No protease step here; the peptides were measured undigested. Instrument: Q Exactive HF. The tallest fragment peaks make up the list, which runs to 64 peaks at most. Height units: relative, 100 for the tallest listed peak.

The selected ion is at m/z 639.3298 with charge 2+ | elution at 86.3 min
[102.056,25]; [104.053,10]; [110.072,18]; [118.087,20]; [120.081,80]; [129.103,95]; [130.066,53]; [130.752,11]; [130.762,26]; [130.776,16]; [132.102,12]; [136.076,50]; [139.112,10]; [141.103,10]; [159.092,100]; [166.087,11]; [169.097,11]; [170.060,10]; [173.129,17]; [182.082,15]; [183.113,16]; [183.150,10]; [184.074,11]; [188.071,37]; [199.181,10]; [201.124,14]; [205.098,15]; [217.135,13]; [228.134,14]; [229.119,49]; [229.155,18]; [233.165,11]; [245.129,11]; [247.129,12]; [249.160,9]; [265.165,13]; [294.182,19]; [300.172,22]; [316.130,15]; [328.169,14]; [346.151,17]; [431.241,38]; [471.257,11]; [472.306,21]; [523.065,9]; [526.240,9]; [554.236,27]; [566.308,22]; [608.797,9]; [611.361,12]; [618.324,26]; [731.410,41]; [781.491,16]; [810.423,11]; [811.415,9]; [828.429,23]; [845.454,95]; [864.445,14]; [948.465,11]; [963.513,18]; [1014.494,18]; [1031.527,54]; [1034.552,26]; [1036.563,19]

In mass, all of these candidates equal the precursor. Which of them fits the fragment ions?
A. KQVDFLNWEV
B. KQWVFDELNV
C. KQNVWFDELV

Selected: A, KQVDFLNWEV. Number of matched b and y ions: 7 for A, 1 for B and 1 for C.

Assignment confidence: 0.99
Peak identities: 118.09 -> y1; 247.13 -> y2; 471.26 -> b4; 618.32 -> b5; 731.41 -> b6; 845.45 -> b7; 1031.53 -> b8; 229.12 -> y2-H2O; 828.43 -> b7-NH3; 102.06 -> imm(E); 120.08 -> imm(F); 159.09 -> imm(W)